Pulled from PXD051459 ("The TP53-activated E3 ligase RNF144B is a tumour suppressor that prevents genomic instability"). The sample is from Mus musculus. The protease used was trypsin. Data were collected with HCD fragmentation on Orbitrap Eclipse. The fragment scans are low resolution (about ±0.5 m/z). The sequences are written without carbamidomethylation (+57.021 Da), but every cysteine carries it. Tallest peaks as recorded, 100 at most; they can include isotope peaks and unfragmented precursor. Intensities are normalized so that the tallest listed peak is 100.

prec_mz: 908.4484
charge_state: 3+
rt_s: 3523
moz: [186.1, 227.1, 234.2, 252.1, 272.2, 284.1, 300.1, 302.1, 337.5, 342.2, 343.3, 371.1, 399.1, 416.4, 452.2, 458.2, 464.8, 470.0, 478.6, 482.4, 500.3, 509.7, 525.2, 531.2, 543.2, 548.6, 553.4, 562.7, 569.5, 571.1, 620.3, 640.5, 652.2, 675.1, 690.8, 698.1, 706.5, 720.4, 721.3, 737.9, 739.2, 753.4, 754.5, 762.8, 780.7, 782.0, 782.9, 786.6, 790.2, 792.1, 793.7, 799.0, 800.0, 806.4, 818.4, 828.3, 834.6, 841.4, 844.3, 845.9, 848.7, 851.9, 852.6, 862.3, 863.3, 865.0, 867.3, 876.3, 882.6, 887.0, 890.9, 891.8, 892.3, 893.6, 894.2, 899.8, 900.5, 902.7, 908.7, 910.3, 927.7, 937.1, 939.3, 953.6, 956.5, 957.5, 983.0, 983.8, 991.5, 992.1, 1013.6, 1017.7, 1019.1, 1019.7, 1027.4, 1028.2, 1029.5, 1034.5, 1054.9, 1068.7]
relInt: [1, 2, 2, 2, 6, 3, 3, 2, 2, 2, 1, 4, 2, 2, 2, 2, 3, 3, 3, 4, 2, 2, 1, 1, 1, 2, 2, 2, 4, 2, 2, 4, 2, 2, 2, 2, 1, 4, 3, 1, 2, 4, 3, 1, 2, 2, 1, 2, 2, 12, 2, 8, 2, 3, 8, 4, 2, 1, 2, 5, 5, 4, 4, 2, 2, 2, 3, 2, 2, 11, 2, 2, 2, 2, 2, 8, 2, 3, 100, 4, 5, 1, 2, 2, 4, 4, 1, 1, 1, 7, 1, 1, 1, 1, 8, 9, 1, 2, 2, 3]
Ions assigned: 234.2 y2, 272.2 b3, 482.4 y10 2+, 720.4 y8, 721.3 y8 iso1, 737.9 b15 2+, 792.1 y17 2+, 818.4 y26 3+, 834.6 y9, 845.9 b18 2+, 848.7 y18 2+, 851.9 y27 3+, 902.7 parent-H2O 3+, 927.7 y20 2+, 992.1 y21 2+, 1027.4 y22 2+, 1034.5 y11
Leading candidate: IGTPAMVAEASLPVHSGAAENPGTSGSSK [0.99]
Monoisotopic mass: 2722.3232 Da | Mass error: +0.1 ppm | Explained intensity: 21% | Backbone bonds with an ion: 13 of 28 | Source protein: Armadillo repeat-containing X-linked protein 2 (Armcx2, Q6A058) | Location: 374-402 | Species: Mus musculus | Observed mass: 2722.323 Da